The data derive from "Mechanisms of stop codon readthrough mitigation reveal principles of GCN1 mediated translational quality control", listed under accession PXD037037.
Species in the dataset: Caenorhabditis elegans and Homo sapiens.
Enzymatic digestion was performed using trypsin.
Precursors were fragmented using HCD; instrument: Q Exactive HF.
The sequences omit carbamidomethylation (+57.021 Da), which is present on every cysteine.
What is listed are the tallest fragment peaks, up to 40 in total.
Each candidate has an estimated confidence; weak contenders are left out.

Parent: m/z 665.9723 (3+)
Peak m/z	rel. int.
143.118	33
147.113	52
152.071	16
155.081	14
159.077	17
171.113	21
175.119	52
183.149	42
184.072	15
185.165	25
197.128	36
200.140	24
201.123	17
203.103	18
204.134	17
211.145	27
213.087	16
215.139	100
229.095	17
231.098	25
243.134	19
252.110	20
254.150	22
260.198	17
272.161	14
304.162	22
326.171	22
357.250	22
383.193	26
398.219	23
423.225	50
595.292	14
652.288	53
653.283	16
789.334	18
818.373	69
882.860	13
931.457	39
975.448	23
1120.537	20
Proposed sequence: NNSDNVYTLSVHPYGCR
Confidence: strong, 90%
Close rivals: none found
Modifications: only the fixed ones | Chemical formula: C84H126N26O29S | Monoisotopic mass: 1994.8905 Da | Explained intensity: 14% | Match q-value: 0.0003 | Protein match: PUM-HD domain-containing protein (puf-9, Q23191) | Taxon: Caenorhabditis elegans | Observed mass: 1994.895 Da
Peak labels: y(1) (175.119), b(2) (229.095), y(10) 2+ (595.292), y(5) (652.288), y(8) (975.448)